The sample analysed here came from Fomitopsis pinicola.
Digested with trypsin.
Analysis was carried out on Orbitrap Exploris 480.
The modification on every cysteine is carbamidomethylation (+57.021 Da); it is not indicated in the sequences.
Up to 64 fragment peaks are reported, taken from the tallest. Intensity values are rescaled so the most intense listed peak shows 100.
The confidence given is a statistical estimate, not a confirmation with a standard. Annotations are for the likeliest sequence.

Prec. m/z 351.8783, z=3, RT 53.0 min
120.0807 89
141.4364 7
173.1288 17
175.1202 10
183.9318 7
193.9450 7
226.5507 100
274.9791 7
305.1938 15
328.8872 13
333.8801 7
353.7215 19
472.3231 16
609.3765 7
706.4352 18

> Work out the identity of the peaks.
175.12	y1 +R
472.32	y4 +AIL
609.38	y5 +H
305.19	y5^2
706.44	y6 +P
353.72	y6^2
120.08	immonium F

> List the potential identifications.
FSLPHAILR [confident, 99%]

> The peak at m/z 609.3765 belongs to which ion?
m/z 609.3765: y5, the last 5 residues (HAILR), charge 1+.

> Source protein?
Actin 1 (DAEQUDRAFT_733519, A0A165KXH3, Daedalea quercina), residues 169 to 177 (other genes whose proteins hold it: 1).

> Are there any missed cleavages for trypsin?
No site was missed.